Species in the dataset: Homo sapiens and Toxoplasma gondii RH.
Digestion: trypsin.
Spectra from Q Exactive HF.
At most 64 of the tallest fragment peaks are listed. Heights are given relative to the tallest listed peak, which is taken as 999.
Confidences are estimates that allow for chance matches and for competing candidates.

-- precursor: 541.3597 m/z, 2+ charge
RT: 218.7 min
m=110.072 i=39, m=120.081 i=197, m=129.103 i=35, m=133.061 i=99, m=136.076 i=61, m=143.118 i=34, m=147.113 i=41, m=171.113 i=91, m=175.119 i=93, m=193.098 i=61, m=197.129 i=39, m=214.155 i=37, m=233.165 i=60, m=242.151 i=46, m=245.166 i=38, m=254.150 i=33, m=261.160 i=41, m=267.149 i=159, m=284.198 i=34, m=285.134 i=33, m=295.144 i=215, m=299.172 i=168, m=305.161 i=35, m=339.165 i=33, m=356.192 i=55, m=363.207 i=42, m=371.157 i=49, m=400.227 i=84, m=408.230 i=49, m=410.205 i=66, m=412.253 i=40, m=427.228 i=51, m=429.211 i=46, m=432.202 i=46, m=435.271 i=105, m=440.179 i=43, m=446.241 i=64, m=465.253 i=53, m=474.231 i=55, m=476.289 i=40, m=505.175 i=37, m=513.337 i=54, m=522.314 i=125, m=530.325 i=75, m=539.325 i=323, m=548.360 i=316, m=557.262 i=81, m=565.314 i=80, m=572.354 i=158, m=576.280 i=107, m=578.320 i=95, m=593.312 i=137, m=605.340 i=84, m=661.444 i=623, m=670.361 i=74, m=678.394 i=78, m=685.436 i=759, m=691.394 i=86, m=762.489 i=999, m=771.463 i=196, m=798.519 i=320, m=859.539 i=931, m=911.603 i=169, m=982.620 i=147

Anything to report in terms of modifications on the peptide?
No modifications to list.

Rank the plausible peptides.
- VALILANLVR (99%)

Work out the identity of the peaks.
685.436 y6
798.519 y7
911.603 y8
572.354 y5
175.119 y1
171.113 b2
143.118 a2
284.198 b3
Another precursor seems to contribute: GYPTLLLFR, 2+, precursor 540.32. Ions: y3 435.271, y4 548.360, y5 661.444, y6 762.489, y7 859.539